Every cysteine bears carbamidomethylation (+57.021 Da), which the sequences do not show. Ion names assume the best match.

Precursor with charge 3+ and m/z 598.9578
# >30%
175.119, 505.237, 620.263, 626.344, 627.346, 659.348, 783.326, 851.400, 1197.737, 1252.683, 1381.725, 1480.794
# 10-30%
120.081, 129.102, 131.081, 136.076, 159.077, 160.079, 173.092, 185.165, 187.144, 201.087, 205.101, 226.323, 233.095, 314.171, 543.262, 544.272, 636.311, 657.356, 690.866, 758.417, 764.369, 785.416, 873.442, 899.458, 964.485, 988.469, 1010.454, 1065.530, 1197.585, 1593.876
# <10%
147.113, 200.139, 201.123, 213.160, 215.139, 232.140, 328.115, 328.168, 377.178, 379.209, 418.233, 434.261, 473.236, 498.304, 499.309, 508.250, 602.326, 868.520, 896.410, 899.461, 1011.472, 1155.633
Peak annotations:
175.12  y1 +R
377.18  y3 +SD
505.24  y4 +Q
620.26  y5 +D
783.33  y6 +Y
896.41  y7 +I
1010.45  y8 +N
159.08  b2 +AS
473.24  b5 +GKE
544.27  b6 +A
657.36  b7 +L
785.42  b8 +Q
899.46  b9 +N
131.08  a2
314.17  internal-EAL
136.08  imm(Y)
Rank 1: ASGKEALQNIYDQSDR
Est. probability: 0.99
Calculated monoisotopic mass: 1793.8544 Da
Mass error: -1.6 ppm
Protein match: Dihydropyrimidinase-related protein 2 (Dpysl2, A0A8I6ANE0)
Protein positions: 102-117
Observed mass: 1793.852 Da
Residues whose order the peaks leave open: A1-S2, G3-E5, S14-D15
Apparently also in the isolation window: MTISQQEFGR, 2+, precursor 598.79. Ions: y2 232.14, b2 233.10, y3 379.21, y4 508.25, y5 636.31, y6 764.37, y7 851.40, y8 964.49, y9 1065.53

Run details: Species: Rattus norvegicus. For digestion, trypsin was used. Mass spectrometer used: Orbitrap Exploris 480.